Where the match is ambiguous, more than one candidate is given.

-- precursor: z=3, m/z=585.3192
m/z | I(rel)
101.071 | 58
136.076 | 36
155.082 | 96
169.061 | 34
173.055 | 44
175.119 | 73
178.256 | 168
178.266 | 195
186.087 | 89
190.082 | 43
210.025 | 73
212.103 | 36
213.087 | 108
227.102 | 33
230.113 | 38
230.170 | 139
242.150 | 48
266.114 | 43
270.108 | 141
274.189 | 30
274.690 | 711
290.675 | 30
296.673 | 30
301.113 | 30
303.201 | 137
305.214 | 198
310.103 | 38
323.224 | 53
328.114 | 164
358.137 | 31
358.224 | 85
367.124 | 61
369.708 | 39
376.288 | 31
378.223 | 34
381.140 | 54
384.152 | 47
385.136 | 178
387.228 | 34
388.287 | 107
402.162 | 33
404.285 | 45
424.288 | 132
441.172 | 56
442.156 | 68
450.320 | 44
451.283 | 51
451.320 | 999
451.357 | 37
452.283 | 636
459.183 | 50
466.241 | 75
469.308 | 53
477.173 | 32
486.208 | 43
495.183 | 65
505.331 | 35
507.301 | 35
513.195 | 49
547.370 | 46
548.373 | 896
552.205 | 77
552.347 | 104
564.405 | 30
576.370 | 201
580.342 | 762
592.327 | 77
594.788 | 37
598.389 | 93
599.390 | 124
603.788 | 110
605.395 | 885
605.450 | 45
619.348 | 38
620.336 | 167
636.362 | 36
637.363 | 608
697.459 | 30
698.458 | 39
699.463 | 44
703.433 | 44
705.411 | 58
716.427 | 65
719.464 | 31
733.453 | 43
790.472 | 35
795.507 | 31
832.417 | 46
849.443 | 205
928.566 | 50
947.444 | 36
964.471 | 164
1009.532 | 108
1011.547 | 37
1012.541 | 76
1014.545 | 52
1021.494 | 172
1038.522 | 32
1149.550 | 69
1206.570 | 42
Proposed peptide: [TMTpro]-FQGPDN[Deamidated]GQGPK[TMTpro]
Confidence: confident, 99%
Modified residues: a TMTpro tag on the N-terminus, deamidation on N6 and a TMTpro tag on K11
Precursor error: +3.7 ppm
Matched intensity: 68%
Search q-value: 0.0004
Protein's organism: Mus musculus
Measured neutral mass: 1752.936 Da
Residues whose order the peaks leave open: P4-D5
What each peak is:
y1 451.320
y2 548.373
y3 605.395
b2 580.342
y2(2+) 274.690
b1 452.283
b3 637.363
b5 849.443
tag ion 305.214
int(GPDN[Deamidated]) 385.136
b7 1021.494
b3-17 620.336
int(PDN[Deamidated]) 328.114
b6 964.471
int(GPD) 270.108
y3(2+) 303.201
a1 424.288
int(PD) 213.087
a2 552.347
int(GP) 155.082
int(QG) 186.087
b8 1149.550
y4-17 716.427
imm. Q 101.071
int(PDN[Deamidated]GQ) 513.195
b5-17 832.417
int(N[Deamidated]G) 173.055
y4 733.453
b9 1206.570
b3-18 619.348
b6-17 947.444
y5 790.472
y5-17(2+) 387.228
int(N[Deamidated]GQG) 358.137
int(N[Deamidated]GQ) 301.113

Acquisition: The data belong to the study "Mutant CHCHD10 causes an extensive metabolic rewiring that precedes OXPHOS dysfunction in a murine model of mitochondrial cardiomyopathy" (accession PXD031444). Material from Mus musculus was analysed. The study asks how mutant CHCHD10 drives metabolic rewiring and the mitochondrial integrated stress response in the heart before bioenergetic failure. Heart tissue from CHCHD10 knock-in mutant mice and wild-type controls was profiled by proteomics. Conditions of this sample: material: heart. The enzyme used for digestion was trypsin. Which instrument and fragmentation? Orbitrap Fusion Lumos and HCD.